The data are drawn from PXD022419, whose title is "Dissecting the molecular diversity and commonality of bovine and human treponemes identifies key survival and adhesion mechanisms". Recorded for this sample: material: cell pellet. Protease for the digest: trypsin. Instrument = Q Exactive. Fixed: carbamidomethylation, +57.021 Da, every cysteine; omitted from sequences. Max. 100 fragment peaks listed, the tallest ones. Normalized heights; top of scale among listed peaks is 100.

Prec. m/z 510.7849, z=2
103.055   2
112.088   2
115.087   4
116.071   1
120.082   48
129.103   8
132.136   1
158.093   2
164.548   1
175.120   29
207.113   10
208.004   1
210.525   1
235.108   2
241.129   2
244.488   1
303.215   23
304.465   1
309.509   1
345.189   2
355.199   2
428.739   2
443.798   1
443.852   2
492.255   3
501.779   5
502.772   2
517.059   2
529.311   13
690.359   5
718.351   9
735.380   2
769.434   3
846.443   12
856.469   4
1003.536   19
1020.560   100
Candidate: FSTRPEKR
Chance of being right: 98%
Molecular formula: C44H73N15O13
Cleavages seen: 4 of 7
Residues whose order the peaks leave open: F1-S2, T3-R4, P5-E6
Fragment matches: 112.088 immonium R-NH3; 120.082 immonium F; 158.093 y_1-NH3; 175.120 y_1; 207.113 a_2; 235.108 b_2; 303.215 y_2; 345.189 internal-STR; 355.199 internal-PEK; 428.739 y_7-NH3²⁺; 492.255 b_4; 501.779 precursor-H2O²⁺; 529.311 y_4; 690.359 a_6; 718.351 b_6; 769.434 y_6-NH3; 846.443 b_7; 856.469 y_7-NH3; 1020.560 precursor